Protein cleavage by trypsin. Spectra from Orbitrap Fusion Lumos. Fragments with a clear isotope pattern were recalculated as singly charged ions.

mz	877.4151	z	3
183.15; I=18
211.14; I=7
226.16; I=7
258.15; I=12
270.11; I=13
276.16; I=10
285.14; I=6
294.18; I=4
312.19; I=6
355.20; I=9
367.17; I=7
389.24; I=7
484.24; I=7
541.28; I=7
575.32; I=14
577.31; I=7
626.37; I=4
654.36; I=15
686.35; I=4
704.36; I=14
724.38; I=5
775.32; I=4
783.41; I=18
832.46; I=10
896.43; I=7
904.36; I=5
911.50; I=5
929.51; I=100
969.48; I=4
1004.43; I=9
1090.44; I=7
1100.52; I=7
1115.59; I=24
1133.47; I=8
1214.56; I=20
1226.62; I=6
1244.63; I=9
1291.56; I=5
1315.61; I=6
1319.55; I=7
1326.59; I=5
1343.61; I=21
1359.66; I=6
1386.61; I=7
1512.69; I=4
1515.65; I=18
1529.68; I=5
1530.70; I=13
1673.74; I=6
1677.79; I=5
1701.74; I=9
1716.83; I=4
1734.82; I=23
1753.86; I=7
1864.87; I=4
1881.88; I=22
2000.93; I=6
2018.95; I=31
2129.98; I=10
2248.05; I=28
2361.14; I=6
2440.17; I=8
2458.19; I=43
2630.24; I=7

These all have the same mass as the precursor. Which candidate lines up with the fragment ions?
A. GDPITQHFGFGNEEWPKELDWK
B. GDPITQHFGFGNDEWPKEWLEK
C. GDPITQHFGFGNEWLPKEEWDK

B

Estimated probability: 0.99
Annotated peaks: 929.51 y7+, 2458.19 y20+, 2018.95 y16+, 2248.05 y18+, 1115.59 y8+, 1734.82 y14+, 1881.88 y15+, 183.15 int PI-CO, 783.41 int PKEWLE, 1515.65 b14+, 654.36 int PKEWL, 575.32 y4+, 704.36 y5+, 270.11 b3+, 258.15 y2-H2O+, 832.46 y6+, 2129.98 y17-NH3+, 276.16 y2+, 1701.74 b15+, 1244.63 y9+, 355.20 int PKE, 2440.17 y20-H2O+, 1386.61 b13+, 226.16 int PK, 367.17 int TQH, 577.31 int PITQH, 211.14 int PI, 2630.24 prec+, 484.24 b5+, 541.28 int EWPK, 896.43 b8+, 389.24 y3+, 1100.52 b10+, 2361.14 y19+, 1673.74 a15+, 285.14 int HF, 2000.93 y16-H2O+, 312.19 int PIT, 1226.62 y9-H2O+, 1359.66 y10+, 724.38 int PITQHF, 911.50 y7-H2O+, 1677.79 y13+, 686.35 y5-H2O+, 294.18 int PIT-H2O, 1864.87 y15-NH3+